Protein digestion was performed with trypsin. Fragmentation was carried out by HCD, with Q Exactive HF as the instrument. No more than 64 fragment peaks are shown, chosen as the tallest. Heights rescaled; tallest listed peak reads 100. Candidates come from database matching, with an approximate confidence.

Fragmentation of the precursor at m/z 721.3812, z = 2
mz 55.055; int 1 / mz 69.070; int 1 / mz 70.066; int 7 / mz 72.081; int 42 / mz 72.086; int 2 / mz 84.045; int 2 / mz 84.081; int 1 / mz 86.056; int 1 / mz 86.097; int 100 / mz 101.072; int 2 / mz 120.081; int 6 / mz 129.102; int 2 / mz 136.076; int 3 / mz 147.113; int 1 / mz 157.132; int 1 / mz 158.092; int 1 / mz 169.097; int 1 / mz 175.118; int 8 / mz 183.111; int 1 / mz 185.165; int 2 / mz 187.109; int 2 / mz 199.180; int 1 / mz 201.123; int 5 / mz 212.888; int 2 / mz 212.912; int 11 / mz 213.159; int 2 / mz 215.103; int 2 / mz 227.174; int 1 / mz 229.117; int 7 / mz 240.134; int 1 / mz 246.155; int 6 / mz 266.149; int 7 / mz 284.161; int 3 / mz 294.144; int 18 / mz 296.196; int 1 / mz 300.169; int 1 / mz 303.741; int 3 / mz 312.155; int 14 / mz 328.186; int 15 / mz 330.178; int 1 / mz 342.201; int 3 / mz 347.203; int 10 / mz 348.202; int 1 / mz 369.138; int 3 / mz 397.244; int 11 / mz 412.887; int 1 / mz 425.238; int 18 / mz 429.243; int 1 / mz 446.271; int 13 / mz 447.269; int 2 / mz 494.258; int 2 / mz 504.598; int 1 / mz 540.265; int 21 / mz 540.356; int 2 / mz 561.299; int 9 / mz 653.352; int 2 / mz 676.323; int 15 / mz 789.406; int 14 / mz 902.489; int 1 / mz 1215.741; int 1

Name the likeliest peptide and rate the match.
[-17.0265]-QTVLDILDDVTAR
Match probability: 99%
Alternatives: none

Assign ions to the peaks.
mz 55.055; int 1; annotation ? / mz 69.070; int 1; annotation ? / mz 70.066; int 7; annotation ? / mz 72.081; int 42; annotation V immonium / mz 72.086; int 2; annotation ? / mz 84.045; int 2; annotation a(1) / mz 84.081; int 1; annotation ? / mz 86.056; int 1; annotation ? / mz 86.097; int 100; annotation L/I immonium / mz 101.072; int 2; annotation Q immonium / mz 120.081; int 6; annotation ? / mz 129.102; int 2; annotation ? / mz 136.076; int 3; annotation ? / mz 147.113; int 1; annotation ? / mz 157.132; int 1; annotation ? / mz 158.092; int 1; annotation y(1)-NH3 / mz 169.097; int 1; annotation ? / mz 175.118; int 8; annotation y(1) / mz 183.111; int 1; annotation int TV-H2O / mz 185.165; int 2; annotation int VL-CO / mz 187.109; int 2; annotation int DV-CO / mz 199.180; int 1; annotation int IL-CO / mz 201.123; int 5; annotation int TV / mz 212.888; int 2; annotation ? / mz 212.912; int 11; annotation ? / mz 213.159; int 2; annotation int VL / mz 215.103; int 2; annotation int DV / mz 227.174; int 1; annotation int IL / mz 229.117; int 7; annotation int LD / mz 240.134; int 1; annotation ? / mz 246.155; int 6; annotation y(2) / mz 266.149; int 7; annotation ? / mz 284.161; int 3; annotation a(3) / mz 294.144; int 18; annotation b(3)-H2O / mz 296.196; int 1; annotation ? / mz 300.169; int 1; annotation ? / mz 303.741; int 3; annotation ? / mz 312.155; int 14; annotation b(3) / mz 328.186; int 15; annotation int VLD / mz 330.178; int 1; annotation y(3)-NH3 / mz 342.201; int 3; annotation int LDI / mz 347.203; int 10; annotation y(3) / mz 348.202; int 1; annotation ? / mz 369.138; int 3; annotation ? / mz 397.244; int 11; annotation a(4) / mz 412.887; int 1; annotation ? / mz 425.238; int 18; annotation b(4) / mz 429.243; int 1; annotation y(4)-NH3 / mz 446.271; int 13; annotation y(4) / mz 447.269; int 2; annotation ? / mz 494.258; int 2; annotation ? / mz 504.598; int 1; annotation ? / mz 540.265; int 21; annotation b(5) / mz 540.356; int 2; annotation ? / mz 561.299; int 9; annotation y(5) / mz 653.352; int 2; annotation b(6) / mz 676.323; int 15; annotation y(6) / mz 789.406; int 14; annotation y(7) / mz 902.489; int 1; annotation y(8) / mz 1215.741; int 1; annotation ?

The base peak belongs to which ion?
You are looking at L/I immonium at m/z 86.097, which corresponds to the immonium ion of leucine or isoleucine.

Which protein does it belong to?
Pseudouridine synthase (R53137_KAKDMLNK_00089, A0ABM9MLS3), residues 87 to 99 (not unique: other genes encoding it, 1).

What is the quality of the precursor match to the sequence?
Theory gives m/z 721.3803; the error is then +1.3 ppm.